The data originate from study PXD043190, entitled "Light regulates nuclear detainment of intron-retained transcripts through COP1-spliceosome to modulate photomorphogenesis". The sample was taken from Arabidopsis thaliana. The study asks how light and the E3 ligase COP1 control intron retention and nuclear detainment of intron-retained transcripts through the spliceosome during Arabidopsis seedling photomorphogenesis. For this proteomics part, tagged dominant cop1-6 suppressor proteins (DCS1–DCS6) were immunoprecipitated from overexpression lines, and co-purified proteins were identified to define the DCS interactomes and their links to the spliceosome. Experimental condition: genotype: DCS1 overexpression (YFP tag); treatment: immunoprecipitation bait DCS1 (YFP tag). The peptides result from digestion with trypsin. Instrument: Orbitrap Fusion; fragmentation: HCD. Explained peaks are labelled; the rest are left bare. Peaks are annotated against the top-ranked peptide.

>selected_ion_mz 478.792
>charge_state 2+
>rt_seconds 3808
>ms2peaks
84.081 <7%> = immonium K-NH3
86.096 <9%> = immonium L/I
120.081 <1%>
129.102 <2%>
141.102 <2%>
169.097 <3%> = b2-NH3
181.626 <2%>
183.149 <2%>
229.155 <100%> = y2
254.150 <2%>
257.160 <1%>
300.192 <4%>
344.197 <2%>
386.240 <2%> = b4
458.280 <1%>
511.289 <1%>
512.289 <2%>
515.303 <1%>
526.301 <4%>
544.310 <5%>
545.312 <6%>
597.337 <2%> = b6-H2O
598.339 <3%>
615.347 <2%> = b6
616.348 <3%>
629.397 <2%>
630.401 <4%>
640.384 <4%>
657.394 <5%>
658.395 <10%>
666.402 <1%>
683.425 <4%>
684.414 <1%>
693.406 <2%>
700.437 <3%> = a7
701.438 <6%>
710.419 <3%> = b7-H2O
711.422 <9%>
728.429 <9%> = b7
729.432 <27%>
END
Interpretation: KGSITQIPI [55%]